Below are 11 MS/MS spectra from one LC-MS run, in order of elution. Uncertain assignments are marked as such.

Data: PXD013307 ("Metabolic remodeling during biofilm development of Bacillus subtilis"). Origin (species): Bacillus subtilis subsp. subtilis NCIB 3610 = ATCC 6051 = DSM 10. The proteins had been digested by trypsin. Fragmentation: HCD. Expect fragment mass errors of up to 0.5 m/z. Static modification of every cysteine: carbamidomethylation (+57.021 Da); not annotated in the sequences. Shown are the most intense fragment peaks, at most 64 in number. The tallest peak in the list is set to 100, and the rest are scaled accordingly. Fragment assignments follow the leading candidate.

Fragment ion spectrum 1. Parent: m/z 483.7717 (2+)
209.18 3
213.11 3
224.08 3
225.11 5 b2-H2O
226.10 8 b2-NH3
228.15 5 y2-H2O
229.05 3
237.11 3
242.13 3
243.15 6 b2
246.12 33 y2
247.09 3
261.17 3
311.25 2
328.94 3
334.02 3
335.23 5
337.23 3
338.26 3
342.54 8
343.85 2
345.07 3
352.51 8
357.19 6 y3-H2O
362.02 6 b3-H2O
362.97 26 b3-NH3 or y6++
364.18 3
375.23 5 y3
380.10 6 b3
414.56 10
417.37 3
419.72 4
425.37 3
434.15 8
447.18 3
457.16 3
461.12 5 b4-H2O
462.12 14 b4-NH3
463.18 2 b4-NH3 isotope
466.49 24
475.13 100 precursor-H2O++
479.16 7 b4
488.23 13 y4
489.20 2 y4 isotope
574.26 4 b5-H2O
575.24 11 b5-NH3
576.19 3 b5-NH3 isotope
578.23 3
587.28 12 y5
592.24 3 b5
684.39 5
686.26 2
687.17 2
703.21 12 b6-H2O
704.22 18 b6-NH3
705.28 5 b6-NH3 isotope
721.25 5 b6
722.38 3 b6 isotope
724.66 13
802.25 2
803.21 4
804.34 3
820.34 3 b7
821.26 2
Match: QNHVLEVK
Posterior probability: 99%
Lower-ranked matches: none found
Matched intensity: 67%

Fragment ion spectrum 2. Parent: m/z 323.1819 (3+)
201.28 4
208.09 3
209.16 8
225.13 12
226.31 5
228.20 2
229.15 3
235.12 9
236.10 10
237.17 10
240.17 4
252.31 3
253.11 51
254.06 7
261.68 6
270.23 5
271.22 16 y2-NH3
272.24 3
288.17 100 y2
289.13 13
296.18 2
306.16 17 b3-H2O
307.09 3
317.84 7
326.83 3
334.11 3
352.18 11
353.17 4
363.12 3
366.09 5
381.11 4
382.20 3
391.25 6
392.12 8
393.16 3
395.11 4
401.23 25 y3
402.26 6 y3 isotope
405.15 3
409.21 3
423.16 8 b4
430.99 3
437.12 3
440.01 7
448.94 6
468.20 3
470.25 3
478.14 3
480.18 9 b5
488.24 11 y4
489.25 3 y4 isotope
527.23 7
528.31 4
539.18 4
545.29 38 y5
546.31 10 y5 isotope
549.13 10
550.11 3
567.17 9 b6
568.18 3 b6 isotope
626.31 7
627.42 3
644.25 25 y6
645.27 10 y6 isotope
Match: ADHVGSLLR
Posterior probability: 99%
Lower-ranked matches: none found
Matched intensity: 49%

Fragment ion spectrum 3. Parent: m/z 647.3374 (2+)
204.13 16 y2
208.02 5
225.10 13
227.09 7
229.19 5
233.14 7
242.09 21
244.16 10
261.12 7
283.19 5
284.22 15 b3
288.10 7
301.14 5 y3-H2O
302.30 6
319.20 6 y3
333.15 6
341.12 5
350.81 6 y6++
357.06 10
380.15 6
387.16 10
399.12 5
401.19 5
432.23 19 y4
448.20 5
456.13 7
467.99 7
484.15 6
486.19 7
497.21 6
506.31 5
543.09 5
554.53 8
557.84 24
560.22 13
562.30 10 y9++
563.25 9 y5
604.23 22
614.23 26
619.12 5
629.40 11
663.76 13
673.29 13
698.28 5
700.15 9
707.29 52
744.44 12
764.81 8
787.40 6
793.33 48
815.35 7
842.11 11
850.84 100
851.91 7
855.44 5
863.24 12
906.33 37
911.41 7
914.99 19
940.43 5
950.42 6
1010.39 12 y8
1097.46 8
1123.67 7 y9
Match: GILFYHMIDGK
Posterior probability: 90%
Lower-ranked matches: none found
Matched intensity: 13%

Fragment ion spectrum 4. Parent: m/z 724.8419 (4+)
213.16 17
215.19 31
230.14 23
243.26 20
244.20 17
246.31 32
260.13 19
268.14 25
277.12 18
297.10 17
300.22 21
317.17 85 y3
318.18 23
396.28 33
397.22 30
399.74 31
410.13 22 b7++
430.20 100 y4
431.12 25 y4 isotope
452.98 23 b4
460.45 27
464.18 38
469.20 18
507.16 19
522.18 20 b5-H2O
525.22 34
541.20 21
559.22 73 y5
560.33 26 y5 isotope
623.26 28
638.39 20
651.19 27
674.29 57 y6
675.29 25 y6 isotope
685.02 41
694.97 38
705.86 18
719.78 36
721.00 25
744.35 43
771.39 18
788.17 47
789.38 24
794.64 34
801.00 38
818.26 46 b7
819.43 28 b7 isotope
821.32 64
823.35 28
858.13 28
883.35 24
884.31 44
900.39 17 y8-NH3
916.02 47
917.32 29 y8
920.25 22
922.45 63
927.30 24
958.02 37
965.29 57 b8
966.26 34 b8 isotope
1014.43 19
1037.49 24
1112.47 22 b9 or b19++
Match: NSNHSYDFFETIKPAVEENDELAAR
Posterior probability: 99%
Lower-ranked matches: none found
Matched intensity: 33%

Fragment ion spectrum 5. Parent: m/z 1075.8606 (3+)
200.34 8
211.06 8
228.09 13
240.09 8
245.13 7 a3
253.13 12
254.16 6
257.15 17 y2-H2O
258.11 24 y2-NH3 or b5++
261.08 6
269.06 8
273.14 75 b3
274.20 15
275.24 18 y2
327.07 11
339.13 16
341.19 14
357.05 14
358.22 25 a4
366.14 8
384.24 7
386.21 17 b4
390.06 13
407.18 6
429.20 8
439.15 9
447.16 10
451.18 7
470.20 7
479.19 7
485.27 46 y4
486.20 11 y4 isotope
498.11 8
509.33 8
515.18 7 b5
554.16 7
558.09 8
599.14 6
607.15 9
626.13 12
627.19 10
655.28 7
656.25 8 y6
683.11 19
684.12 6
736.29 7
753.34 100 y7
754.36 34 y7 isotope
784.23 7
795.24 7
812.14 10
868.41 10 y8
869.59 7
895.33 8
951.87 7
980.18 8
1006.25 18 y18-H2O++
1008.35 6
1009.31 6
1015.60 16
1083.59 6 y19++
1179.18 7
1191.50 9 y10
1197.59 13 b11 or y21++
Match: SANIEGPYEVHPDNPILTSWHDPGNPLQK
Posterior probability: 90%
Lower-ranked matches: none found
Matched intensity: 51%

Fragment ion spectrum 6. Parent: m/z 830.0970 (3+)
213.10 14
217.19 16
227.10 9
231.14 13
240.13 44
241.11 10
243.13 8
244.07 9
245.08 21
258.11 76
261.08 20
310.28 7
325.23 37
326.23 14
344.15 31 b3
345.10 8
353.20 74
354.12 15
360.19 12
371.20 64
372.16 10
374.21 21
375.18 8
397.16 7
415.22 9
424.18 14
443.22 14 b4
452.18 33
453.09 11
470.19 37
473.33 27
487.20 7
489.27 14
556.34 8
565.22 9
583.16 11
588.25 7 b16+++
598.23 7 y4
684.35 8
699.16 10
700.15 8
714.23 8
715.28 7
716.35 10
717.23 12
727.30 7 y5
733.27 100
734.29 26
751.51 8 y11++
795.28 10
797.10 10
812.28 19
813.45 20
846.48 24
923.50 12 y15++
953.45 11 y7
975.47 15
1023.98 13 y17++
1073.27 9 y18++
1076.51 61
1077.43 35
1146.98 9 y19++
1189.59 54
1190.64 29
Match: VPFVSLGTADKHPWLIEMYER
Posterior probability: 90%
Lower-ranked matches: none found
Matched intensity: 10%

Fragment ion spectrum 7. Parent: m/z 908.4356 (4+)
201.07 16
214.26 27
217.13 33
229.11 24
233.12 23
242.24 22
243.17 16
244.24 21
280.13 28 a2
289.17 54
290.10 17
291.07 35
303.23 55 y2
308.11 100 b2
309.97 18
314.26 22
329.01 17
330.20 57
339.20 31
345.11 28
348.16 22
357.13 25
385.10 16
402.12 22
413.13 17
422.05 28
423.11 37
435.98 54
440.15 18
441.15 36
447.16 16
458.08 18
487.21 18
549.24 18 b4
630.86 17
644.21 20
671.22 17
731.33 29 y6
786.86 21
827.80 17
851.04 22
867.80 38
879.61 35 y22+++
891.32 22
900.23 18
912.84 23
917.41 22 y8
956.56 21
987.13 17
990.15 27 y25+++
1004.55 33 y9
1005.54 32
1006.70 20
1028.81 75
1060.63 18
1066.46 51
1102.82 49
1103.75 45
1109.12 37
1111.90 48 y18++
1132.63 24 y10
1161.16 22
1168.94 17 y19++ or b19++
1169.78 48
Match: FCQLDTMVTVVDANRFWHDYQSGESLLDRK
Posterior probability: 99%
Lower-ranked matches: none found
Matched intensity: 23%

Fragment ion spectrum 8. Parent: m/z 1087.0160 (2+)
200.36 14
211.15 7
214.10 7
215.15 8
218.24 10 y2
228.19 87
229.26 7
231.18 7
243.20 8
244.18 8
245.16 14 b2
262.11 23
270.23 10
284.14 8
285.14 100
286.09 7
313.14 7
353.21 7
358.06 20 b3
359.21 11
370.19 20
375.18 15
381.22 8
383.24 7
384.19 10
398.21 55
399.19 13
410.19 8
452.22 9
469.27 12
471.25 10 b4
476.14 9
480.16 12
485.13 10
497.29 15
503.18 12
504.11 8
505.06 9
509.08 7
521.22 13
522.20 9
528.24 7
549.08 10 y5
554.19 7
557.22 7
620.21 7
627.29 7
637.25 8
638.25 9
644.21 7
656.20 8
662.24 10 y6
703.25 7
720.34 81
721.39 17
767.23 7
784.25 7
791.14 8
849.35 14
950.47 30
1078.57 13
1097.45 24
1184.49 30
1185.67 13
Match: EDLLMLDHYFSFISDEAK
Posterior probability: 65%
Lower-ranked matches: none found

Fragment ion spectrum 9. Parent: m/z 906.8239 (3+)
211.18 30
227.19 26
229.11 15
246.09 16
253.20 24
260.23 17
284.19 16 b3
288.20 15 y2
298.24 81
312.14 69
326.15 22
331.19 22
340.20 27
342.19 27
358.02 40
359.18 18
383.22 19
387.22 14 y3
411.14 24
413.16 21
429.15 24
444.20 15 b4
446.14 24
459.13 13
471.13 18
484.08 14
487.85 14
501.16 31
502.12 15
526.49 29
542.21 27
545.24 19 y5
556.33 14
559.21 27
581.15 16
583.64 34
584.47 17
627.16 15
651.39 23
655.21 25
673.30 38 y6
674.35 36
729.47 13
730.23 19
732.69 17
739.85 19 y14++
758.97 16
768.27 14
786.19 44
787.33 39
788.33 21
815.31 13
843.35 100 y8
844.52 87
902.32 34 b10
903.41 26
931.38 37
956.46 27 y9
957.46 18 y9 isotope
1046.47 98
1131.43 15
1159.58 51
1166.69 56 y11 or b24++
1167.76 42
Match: GILCAGGSDAPIEPVDPLLGIQSAVLR
Posterior probability: 90%
Lower-ranked matches: none found
Matched intensity: 20%

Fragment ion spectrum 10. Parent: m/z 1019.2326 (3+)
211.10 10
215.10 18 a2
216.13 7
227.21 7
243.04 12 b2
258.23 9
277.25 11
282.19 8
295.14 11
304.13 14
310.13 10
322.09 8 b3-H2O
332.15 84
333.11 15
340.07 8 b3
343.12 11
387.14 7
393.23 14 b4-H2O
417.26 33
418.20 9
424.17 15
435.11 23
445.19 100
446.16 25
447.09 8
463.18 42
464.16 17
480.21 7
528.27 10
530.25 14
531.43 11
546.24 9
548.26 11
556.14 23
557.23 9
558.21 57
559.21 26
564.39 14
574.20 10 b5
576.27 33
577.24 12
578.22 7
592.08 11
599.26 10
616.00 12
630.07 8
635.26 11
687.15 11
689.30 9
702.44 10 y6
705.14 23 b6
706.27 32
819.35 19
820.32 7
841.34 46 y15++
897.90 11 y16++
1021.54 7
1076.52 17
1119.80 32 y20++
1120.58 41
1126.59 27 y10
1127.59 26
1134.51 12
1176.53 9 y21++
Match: ELPAYMIPAYLIPLVNMPLTLNGKLDR
Posterior probability: 90%
Lower-ranked matches: none found
Matched intensity: 19%

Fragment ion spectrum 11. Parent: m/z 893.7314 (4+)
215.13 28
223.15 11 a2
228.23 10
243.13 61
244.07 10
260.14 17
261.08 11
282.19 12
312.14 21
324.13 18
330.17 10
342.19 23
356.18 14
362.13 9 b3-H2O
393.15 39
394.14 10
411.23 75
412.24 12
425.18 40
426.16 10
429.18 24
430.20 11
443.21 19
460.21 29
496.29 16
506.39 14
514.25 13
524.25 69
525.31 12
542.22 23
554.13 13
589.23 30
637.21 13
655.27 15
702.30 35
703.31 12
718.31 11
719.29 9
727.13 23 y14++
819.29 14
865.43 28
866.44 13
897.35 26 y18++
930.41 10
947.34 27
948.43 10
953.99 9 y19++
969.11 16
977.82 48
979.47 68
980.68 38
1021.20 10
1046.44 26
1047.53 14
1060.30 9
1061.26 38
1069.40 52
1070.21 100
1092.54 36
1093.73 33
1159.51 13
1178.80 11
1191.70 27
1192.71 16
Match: SYEPLTLMISNGMQTLGVALPWAIGASLVKPGEK
Posterior probability: 60%
Lower-ranked matches: none found